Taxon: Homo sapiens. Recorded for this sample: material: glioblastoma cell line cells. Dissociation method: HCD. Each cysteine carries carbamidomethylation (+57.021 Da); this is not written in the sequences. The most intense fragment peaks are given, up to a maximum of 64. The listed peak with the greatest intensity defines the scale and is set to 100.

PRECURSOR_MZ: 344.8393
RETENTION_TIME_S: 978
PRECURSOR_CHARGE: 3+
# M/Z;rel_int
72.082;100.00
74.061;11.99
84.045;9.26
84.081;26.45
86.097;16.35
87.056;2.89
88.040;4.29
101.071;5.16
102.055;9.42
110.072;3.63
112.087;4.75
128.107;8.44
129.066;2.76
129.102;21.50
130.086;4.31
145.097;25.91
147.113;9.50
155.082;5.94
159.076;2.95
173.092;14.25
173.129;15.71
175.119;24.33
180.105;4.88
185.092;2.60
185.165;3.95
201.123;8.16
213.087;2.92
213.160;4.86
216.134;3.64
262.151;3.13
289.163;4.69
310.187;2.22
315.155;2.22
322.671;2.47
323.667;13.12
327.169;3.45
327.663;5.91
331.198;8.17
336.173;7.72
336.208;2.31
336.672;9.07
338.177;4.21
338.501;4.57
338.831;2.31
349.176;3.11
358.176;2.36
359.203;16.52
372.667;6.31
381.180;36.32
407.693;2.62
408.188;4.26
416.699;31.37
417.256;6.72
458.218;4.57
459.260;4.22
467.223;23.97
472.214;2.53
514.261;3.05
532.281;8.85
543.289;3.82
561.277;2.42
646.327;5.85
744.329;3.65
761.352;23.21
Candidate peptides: {"VTAN[Deamidated]NDKNR": "very likely"}
Mods: deamidation on N4
Molecular formula: C40H69N15O17
Monoisotopic mass: 1031.4996 Da
Precursor error: -3.4 ppm
Backbone bonds with an ion: 8 of 8
Species: Homo sapiens
Ion assignments:
ion	m/z
y1	175.119
y2	289.163
y3	417.256
y4	532.281
y5	646.327
y5++	323.667
y6	761.352
y6++	381.180
y7++	416.699
y8++	467.223
b2	201.123
y5-NH3++	315.155
y6-NH3	744.329
y6-NH3++	372.667
y7-H2O++	407.693
y7-NH3++	408.188
y8-H2O++	458.218
a2	173.129
internal-TA-CO	145.097
internal-TA-H2O	155.082
internal-TA	173.092
internal-NDKN	472.214
immonium V	72.082
immonium T	74.061
immonium K-NH3	84.081
immonium N	87.056
immonium D	88.040
immonium R-NH3	112.087